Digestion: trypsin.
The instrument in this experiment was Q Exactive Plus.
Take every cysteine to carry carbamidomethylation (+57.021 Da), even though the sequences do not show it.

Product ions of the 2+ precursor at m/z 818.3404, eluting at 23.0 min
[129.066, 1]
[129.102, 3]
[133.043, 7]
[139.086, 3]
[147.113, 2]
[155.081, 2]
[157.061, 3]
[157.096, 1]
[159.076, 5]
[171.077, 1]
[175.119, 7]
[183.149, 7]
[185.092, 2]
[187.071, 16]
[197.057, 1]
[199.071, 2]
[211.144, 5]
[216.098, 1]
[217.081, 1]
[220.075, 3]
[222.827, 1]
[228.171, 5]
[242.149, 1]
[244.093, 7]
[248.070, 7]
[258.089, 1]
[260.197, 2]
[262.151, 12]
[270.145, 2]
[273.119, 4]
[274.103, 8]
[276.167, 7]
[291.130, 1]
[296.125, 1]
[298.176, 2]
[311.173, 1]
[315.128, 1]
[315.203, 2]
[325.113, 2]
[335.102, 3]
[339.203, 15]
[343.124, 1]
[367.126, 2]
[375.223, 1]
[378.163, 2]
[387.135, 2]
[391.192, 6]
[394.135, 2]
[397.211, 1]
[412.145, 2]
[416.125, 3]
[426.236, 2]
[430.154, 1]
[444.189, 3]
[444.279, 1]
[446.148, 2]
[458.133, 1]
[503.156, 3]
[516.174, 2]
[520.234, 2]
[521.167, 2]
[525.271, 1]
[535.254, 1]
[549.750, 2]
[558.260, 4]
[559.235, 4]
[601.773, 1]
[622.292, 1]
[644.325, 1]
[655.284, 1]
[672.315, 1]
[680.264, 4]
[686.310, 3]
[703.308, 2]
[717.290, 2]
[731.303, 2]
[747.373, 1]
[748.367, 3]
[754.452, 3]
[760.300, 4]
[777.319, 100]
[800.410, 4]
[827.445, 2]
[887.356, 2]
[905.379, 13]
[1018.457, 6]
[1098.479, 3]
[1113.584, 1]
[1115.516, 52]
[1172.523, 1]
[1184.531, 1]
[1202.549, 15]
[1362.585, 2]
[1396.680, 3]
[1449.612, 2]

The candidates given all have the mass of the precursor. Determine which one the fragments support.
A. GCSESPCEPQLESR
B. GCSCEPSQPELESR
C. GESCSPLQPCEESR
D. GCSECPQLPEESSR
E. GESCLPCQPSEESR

Answer: C
Totals of matched b and y ions: 9 for A, 3 for B, 18 for C, 4 for D and 10 for E.

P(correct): 99%
Peaks accounted for:
ion	m/z
y6	777.319
y9	1115.516
b2	187.071
int(PLQ)	339.203
y10	1202.549
y7	905.379
y2	262.151
b3	274.103
int(PL-CO)	183.149
int(SC)	248.070
immonium C(cam)	133.043
y1	175.119
y8	1018.457
y3	391.192
int(PL)	211.144
a2	159.076
y9 2+	558.260
y6-NH3	760.300
y5	680.264
b4-H2O	416.125
int(SC-CO)	220.075
y7-H2O 2+	444.189
b5-H2O	503.156
y9-NH3	1098.479
int(SCS)	335.102
b7	731.303
int(PCEE)	516.174
int(SPL)	298.176
int(SPLQ)	426.236
y11	1362.585
int(SP)	185.092
b5	521.167
y12	1449.612
y9-NH3 2+	549.750
y4	520.234
int(ES-H2O)	199.071
a7	703.308
int(PCE)	387.135
int(LQ)	242.149
y10-H2O	1184.531
y10 2+	601.773
int(SP-CO)	157.096
int(PC)	258.089
int(ES)	217.081